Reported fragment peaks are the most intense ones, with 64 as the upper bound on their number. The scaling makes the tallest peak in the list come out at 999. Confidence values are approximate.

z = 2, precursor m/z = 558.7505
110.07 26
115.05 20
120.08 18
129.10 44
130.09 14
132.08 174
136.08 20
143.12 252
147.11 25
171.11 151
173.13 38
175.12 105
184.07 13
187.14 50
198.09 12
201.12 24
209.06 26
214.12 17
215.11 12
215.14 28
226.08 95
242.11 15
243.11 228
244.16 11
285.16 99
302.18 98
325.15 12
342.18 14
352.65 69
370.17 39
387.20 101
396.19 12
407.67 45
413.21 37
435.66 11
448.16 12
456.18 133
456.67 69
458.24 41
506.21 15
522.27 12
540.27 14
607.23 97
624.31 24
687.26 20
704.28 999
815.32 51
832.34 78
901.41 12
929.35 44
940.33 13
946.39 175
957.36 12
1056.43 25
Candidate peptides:
1) AVNQPC[+45.9877]APDR	0.99
PTMs: methylthio (MMTS) blocking on C6; Formula: C44H73N15O15S2; Calculated monoisotopic mass: 1115.4852 Da; Precursor error: +1.1 ppm; Intensity explained: 70%; Bonds covered: 7 of 9; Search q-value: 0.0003; Measured neutral mass: 1115.486 Da
Assignments: 143.12 -> a2, 171.11 -> b2, 175.12 -> y1, 214.12 -> internal-VN, 215.11 -> internal-NQ-CO, 243.11 -> internal-NQ, 285.16 -> b3, 342.18 -> internal-VNQ, 352.65 -> y6++, 370.17 -> y3-NH3, 387.20 -> y3, 396.19 -> b4-NH3, 407.67 -> y7-H2O++, 413.21 -> b4, 458.24 -> y4, 607.23 -> y5, 687.26 -> y6-NH3, 704.28 -> y6, 815.32 -> y7-NH3, 832.34 -> y7, 946.39 -> y8

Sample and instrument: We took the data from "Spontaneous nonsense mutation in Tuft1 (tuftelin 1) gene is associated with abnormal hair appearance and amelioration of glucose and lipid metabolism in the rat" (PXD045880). The sample originates from Rattus norvegicus. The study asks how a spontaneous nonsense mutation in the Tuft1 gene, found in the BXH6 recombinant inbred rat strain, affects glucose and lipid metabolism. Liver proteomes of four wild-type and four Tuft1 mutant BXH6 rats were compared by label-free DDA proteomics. Protease used: trypsin. Acquired on Orbitrap Exploris 480 with HCD.